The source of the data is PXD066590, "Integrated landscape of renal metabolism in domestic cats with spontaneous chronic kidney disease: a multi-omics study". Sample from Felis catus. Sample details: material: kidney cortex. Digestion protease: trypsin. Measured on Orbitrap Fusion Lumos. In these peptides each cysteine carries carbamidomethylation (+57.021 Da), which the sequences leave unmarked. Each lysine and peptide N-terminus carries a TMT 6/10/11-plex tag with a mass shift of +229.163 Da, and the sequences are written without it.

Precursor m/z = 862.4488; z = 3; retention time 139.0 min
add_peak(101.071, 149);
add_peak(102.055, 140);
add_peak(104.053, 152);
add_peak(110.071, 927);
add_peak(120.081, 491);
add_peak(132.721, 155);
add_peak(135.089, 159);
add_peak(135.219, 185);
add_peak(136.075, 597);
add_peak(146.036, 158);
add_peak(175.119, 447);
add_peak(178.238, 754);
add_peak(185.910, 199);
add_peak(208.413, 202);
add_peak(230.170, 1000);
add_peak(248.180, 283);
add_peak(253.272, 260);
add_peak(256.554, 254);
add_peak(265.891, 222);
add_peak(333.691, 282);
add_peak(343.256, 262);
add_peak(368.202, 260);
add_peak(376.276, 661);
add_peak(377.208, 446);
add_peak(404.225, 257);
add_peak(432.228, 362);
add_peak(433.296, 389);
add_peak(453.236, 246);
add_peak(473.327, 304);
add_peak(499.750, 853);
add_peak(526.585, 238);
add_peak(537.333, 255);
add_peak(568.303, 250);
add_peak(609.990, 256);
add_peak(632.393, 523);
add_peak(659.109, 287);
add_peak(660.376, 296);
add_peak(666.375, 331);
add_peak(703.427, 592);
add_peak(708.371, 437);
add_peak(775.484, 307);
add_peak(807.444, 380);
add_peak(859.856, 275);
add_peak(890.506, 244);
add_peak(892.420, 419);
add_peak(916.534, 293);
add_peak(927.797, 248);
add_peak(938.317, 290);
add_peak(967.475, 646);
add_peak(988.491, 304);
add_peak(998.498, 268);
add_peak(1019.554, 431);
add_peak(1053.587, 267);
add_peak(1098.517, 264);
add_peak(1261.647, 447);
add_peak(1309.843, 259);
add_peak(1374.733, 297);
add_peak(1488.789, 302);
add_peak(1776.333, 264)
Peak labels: 101.071 -> imm Q, 102.055 -> imm E, 104.053 -> imm M, 110.071 -> imm H, 120.081 -> imm F, 175.119 -> y1, 230.170 -> cleaved tag, 333.691 -> b4^2+, 368.202 -> b5-H2O^2+, 377.208 -> b5^2+, 499.750 -> b7^2+, 537.333 -> b3, 666.375 -> b4, 775.484 -> y6, 890.506 -> y7, 998.498 -> b7, 1019.554 -> y8, 1261.647 -> y10, 1374.733 -> y11, 1488.789 -> y12
Leading candidate: GHLESMNVNLNQEDLNLLFR [99%]
Elemental formula: C109[13C]4H182N31[15N]O35S
Error: -1.0 ppm
Matched intensity: 39%
Bond coverage: 11 of 19
Neutral mass: 2584.325 Da
Order not fixed by the main ion series: G1-L3, M6-N7, N11-Q12, L15-F19